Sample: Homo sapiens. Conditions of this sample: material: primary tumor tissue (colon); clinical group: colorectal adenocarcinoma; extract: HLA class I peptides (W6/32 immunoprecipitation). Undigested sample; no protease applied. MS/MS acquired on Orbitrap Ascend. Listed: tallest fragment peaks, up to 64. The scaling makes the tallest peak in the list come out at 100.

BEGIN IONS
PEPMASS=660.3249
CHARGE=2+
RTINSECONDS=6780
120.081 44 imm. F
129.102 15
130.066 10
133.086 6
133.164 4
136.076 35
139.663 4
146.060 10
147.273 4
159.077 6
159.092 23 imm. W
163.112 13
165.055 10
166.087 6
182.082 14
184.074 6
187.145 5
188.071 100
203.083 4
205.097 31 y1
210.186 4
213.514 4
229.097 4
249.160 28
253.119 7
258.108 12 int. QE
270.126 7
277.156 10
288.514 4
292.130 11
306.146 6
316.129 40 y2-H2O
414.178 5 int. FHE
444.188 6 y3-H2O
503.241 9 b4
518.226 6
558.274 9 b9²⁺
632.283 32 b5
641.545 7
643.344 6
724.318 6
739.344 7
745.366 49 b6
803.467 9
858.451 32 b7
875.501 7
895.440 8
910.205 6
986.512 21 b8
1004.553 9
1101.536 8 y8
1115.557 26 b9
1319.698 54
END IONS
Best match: FAFHEIIQEW
Match confidence: 99%
Next best: none in contention
Elemental formula: C65H86N14O16 | Monoisotopic mass: 1318.6346 Da | Mass error: +0.5 ppm | Bonds covered: 7 of 9 | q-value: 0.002 | Protein: Acyloxyacyl hydrolase (AOAH, P28039) | Observed mass: 1318.635 Da